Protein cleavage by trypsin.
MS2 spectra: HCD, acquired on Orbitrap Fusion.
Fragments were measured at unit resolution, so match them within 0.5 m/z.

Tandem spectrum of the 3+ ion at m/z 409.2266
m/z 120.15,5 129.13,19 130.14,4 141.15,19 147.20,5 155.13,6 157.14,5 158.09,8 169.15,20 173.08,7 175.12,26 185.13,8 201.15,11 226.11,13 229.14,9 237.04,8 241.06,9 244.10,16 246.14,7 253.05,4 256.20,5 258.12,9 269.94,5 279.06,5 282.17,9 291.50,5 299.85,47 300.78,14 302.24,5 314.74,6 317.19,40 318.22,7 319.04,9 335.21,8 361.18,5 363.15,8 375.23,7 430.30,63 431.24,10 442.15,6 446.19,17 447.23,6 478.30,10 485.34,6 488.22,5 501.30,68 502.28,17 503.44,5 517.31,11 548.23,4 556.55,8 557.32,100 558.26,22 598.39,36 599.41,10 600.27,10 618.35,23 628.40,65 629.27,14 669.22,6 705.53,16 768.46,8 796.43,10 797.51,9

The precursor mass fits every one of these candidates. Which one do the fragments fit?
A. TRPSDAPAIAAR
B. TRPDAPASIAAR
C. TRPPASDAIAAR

A, namely TRPSDAPAIAAR. b and y ions matched: 18 for A, 8 for B and 9 for C.

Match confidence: 99%
Fragment ions: y1-H2O at 157.14, y1-NH3 at 158.09, y1 at 175.12, y2-NH3 at 229.14, y2 at 246.14, b2 at 258.12, y6 2+ at 299.85, b6 2+ at 314.74, y3 at 317.19, y7 2+ at 335.21, b7 2+ at 363.15, y4 at 430.30, y4 isotope at 431.24, b4 at 442.15, y5 at 501.30, y5 isotope at 502.28, b11-H2O 2+ at 517.31, b5 at 557.32, b5 isotope at 558.26, y6 at 598.39, y6 isotope at 599.41, b6 at 628.40, b6 isotope at 629.27, b8 at 796.43